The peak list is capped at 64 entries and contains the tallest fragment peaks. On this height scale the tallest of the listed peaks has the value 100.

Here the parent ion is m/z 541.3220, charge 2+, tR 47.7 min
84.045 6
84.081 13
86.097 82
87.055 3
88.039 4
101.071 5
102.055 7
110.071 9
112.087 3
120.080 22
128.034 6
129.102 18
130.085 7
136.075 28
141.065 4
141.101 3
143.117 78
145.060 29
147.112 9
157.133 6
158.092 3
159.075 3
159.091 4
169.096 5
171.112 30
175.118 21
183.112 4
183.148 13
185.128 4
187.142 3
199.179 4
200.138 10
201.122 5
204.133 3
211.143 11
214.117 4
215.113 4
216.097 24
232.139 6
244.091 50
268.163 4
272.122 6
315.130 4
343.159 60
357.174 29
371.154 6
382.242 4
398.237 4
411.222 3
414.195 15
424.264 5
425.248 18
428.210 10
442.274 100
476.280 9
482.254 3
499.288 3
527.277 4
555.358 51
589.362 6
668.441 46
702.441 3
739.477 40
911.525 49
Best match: AVD[+57.0215]ALIPIGR
Confidence: 0.90
Calculated mass: 1080.6291 Da
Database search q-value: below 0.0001
Fragment ions: 86.097 (imm(L/I)), 112.087 (imm(R-NH3)), 143.117 (a2), 157.133 (int(AL-CO)), 158.092 (y1-NH3), 171.112 (b2), 175.118 (y1), 183.148 (int(IP-CO)), 185.128 (int(AL)), 211.143 (int(IP)), 215.113 (y2-NH3), 216.097 (int(D[+57.0215]A-CO)), 232.139 (y2), 244.091 (int(D[+57.0215]A)), 268.163 (int(PIG)), 272.122 (int(VD[+57.0215])), 343.159 (b3), 357.174 (int(D[+57.0215]AL)), 414.195 (b4), 424.264 (y4-H2O), 425.248 (y4-NH3), 442.274 (y4), 527.277 (b5), 555.358 (y5), 668.441 (y6), 739.477 (y7), 911.525 (y8)

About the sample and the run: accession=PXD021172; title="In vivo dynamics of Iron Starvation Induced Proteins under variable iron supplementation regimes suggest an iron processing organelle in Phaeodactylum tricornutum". Material from Phaeodactylum tricornutum was analysed. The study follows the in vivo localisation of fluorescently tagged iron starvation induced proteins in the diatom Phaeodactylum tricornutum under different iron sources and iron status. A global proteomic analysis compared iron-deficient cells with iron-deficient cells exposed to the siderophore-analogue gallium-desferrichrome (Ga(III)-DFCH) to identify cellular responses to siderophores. Experimental condition: material: cells. Protein cleavage by trypsin. What were the spectra measured on? Q Exactive Plus.